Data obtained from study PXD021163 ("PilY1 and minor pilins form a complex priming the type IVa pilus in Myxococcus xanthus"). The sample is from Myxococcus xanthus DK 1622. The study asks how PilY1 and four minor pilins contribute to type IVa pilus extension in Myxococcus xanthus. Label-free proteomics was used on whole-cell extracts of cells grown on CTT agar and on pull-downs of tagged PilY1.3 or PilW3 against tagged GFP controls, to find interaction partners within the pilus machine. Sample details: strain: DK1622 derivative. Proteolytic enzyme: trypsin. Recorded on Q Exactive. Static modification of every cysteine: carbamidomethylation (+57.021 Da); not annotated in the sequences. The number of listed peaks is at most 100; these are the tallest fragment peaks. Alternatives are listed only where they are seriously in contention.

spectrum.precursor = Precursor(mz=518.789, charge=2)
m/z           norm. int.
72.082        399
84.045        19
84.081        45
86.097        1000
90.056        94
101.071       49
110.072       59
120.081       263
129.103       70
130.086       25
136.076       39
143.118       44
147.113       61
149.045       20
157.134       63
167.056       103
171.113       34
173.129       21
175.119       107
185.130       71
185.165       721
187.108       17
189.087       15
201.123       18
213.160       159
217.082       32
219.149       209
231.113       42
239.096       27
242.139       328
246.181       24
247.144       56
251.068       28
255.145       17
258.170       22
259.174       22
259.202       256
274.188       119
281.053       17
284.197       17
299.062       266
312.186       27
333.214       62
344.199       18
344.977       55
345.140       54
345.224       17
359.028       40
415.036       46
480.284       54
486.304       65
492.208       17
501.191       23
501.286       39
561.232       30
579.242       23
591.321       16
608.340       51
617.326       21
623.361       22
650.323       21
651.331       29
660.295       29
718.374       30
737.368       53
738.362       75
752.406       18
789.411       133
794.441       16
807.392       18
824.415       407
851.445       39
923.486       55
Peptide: LVSEQFSVK 99%
Chemical formula: C47H77N11O15 | Monoisotopic mass: 1035.5601 Da | Intensity explained: 55% | Protein match: Lipoprotein (MXAN_7039, Q1CWS1) | Location: 260-268 | Taxon: Myxococcus xanthus | Precursor neutral mass: 1035.563 Da | Residues whose order the peaks leave open: S3-E4
Ions assigned:
147.113  y1
246.181  y2
333.214  y3
480.284  y4
608.340  y5
824.415  y7
923.486  y8
213.160  b2
129.103  y1-H2O
130.086  y1-NH3
807.392  y7-NH3
185.165  a2
187.108  internal-VS
189.087  internal-SE-CO
217.082  internal-SE
345.140  internal-SEQ
492.208  internal-SEQF
72.082  Imm-V
84.045  Imm-E-H2O
84.081  Imm-K-NH3
86.097  Imm-L/I
101.071  Imm-Q
120.081  Imm-F